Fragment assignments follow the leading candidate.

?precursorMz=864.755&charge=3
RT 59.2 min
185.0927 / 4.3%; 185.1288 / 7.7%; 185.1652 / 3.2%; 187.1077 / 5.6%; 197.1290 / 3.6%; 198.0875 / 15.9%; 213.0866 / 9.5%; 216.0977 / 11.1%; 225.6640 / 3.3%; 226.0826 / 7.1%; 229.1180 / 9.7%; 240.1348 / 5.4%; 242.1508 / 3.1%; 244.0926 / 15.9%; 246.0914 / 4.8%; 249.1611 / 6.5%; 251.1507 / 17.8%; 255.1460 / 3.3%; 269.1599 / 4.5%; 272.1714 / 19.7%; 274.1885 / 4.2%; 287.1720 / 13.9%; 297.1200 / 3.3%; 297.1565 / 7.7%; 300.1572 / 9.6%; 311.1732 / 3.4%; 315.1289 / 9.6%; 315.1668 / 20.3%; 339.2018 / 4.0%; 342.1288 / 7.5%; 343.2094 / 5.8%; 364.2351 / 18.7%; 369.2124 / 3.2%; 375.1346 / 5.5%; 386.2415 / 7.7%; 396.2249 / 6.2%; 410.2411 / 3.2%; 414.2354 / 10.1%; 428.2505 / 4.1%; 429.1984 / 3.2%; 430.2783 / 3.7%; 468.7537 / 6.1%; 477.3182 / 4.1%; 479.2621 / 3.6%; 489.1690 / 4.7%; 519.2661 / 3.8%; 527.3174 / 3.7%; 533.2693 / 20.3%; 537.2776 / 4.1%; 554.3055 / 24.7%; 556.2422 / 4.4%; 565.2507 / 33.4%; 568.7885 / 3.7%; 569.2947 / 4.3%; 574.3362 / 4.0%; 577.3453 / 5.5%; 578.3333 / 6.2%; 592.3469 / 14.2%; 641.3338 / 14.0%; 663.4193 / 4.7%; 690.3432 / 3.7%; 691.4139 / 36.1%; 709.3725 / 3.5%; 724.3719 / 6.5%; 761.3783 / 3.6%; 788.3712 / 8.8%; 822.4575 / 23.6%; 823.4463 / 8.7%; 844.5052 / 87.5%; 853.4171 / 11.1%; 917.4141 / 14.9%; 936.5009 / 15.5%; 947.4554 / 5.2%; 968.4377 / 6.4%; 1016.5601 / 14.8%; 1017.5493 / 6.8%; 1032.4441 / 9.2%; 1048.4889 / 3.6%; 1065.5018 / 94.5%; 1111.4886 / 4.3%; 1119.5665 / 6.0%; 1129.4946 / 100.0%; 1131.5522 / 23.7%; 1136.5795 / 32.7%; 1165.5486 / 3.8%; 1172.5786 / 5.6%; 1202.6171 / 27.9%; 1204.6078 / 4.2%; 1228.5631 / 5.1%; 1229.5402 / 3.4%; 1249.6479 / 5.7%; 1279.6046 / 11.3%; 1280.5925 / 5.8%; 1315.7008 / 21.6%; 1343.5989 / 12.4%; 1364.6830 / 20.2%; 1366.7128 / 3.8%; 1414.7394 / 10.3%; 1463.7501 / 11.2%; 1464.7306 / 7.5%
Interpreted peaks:
185.0927: internal-SP
185.1288: internal-AI
197.1290: internal-VP
213.0866: internal-PD
216.0977: internal-NE-CO
226.0826: internal-NE-H2O
229.1180: internal-LD
244.0926: internal-NE
246.0914: internal-MN
251.1507: b2+
255.1460: y2-NH3+
272.1714: y2+
297.1200: internal-NEA-H2O
300.1572: internal-AID
315.1289: internal-NEA
342.1288: internal-PDE
343.2094: y3+
364.2351: b3+
375.1346: internal-MNE
429.1984: internal-EAID
468.7537: b8++
477.3182: b4+
479.2621: internal-HILD
489.1690: internal-PDEM(+15.99)
533.2693: b9++
537.2776: y5-NH3+
554.3055: y5+
556.2422: y10-H2O++
565.2507: y10++
568.7885: b10++
569.2947: b10++ 13C
574.3362: b5-H2O+
592.3469: b5+
641.3338: y6+
663.4193: a6+
691.4139: b6+
724.3719: y7-CH4SO+
788.3712: y7+
822.4575: b7+
853.4171: y8-CH4SO+
917.4141: y8+
936.5009: b8+
968.4377: y9-CH4SO+
1032.4441: y9+
1065.5018: y10-CH4SO+
1111.4886: y10-H2O+
1129.4946: y10+
1136.5795: b10+
1228.5631: y11+
1249.6479: b11+
1343.5989: y12+
1364.6830: b12+
1463.7501: b13+
Candidate peptides:
1) LHILDVMNEAIDVPDEM(+15.99)SPNAPR (99%)
Molecular formula: C110H178N30O38S2 | Calculated mass: 2591.2360 Da | Bonds covered: 19 of 22 | From protein: Polyribonucleotide nucleotidyltransferase (pnp, A0ABY6IDH1) | Organism: Streptomyces peucetius

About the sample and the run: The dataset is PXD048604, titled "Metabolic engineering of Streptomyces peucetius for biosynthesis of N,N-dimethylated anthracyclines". Sample organism: Streptomyces peucetius subsp. caesius. Proteins were proteolysed with trypsin. Recorded with HCD fragmentation (instrument: Q Exactive HF).